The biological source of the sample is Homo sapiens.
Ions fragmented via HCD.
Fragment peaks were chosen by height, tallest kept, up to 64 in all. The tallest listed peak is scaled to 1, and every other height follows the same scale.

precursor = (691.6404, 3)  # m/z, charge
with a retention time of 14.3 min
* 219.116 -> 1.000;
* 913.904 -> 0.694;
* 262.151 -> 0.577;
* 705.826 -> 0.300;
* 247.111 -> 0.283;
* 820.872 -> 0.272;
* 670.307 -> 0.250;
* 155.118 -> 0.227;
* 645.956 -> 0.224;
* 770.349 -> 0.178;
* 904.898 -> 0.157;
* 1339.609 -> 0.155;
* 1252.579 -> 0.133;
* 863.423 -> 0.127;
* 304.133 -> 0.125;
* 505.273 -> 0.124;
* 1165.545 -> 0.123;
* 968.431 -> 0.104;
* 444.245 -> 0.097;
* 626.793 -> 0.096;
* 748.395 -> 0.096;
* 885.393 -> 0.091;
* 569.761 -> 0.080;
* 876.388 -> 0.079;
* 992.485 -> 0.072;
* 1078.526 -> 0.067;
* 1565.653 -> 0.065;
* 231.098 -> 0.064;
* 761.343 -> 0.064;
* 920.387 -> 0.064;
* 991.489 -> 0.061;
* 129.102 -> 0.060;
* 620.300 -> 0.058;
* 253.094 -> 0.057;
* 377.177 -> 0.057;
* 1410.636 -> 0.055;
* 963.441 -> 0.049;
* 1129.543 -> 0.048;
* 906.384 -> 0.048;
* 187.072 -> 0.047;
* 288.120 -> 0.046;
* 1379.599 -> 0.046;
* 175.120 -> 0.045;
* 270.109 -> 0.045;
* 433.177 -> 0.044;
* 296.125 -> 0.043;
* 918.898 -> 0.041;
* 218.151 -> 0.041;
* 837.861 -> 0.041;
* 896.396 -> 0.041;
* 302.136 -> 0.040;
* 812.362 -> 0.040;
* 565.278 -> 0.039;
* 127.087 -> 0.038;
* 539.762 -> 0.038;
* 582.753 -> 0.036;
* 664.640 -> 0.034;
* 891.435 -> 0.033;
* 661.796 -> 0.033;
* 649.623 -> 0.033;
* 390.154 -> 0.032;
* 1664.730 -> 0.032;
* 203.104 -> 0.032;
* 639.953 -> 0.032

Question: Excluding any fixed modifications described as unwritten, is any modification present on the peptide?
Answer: Yes, modified as follows: oxidation on M1.

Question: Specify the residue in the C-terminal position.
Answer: R, arginine.

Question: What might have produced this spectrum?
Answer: M(ox)VGETEASSSSQDKDKDSR - 0.99

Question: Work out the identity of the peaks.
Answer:
175.120,y1
187.072,GE internal
203.104,ET-CO internal
219.116,a2
231.098,ET internal
247.111,b2
262.151,y2
270.109,GET-H2O internal
288.120,GET internal
302.136,TEA internal
304.133,b3
377.177,y3
433.177,b4
505.273,y4
539.762,y9++
620.300,y5
626.793,y11++
661.796,y12-NH3++
670.307,y12++
705.826,y13++
748.395,y6
761.343,y14-H2O++
770.349,y14++
812.362,y15-NH3++
820.872,y15++
863.423,y7
876.388,y16-H2O++
885.393,y16++
904.898,y17-H2O++
906.384,b17++
913.904,y17++
963.441,y18++
991.489,y8
992.485,y8 isotope
1165.545,y10
1252.579,y11
1339.609,y12
1410.636,y13

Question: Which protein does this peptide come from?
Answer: Serine/threonine-protein phosphatase 4 regulatory subunit 2 (PPP4R2, Q9NY27), residues 272 to 290.